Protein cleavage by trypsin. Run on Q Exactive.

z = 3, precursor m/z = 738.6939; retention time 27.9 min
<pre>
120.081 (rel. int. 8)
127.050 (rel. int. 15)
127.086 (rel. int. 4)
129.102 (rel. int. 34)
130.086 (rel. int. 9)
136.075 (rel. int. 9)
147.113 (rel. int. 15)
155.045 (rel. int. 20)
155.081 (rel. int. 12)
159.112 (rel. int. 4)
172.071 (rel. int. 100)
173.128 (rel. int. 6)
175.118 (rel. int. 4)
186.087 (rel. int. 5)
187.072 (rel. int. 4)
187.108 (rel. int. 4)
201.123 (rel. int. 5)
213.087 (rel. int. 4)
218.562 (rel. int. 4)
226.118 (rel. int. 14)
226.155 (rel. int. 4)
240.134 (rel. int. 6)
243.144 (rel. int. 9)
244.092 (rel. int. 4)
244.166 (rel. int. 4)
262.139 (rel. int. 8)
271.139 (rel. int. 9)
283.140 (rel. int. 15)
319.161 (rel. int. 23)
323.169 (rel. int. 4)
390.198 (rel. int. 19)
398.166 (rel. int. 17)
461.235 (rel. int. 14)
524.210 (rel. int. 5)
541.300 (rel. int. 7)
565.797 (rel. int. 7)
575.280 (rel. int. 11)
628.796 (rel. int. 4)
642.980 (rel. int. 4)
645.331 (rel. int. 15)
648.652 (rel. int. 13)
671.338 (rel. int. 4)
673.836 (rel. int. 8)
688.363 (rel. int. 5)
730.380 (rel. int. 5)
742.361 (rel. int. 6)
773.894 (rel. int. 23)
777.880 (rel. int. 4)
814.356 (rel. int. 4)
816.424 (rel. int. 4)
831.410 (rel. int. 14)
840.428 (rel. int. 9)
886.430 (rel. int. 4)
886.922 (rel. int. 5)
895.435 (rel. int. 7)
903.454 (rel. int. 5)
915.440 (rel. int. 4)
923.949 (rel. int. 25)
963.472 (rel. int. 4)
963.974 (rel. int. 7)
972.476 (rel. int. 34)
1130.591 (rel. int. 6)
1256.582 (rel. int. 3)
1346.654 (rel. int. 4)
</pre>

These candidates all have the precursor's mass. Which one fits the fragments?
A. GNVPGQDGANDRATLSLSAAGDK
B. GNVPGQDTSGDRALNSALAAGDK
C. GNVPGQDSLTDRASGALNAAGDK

Answer: C, GNVPGQDSLTDRASGALNAAGDK.

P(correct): 99%
Fragment matches: 172.071 (b2), 972.476 (y20^2+), 129.102 (y1-H2O), 923.949 (y19^2+), 773.894 (y16^2+), 319.161 (y3), 155.045 (b2-NH3), 390.198 (y4), 398.166 (int. PGQD), 147.113 (y1), 283.140 (int. PGQ), 831.410 (y17^2+), 461.235 (y5), 648.652 (y20^3+), 155.081 (int. PG), 575.280 (y6), 271.139 (b3), 130.086 (y1-NH3), 243.144 (a3), 262.139 (y2), 673.836 (y14^2+), 963.974 (y20-H2O^2+ 13C), 565.797 (y12^2+), 895.435 (y18^2+), 1130.591 (y12), 173.128 (int. SL-CO), 730.380 (y15^2+), 688.363 (y7), 186.087 (int. GQ), 903.454 (y10), 201.123 (int. SL), 886.922 (y18-NH3^2+), 963.472 (y20-H2O^2+), 915.440 (y19-NH3^2+), 816.424 (y9), 127.086 (int. PG-CO), 244.092 (int. QD), 886.430 (y10-NH3), 1346.654 (y14), 671.338 (y7-NH3)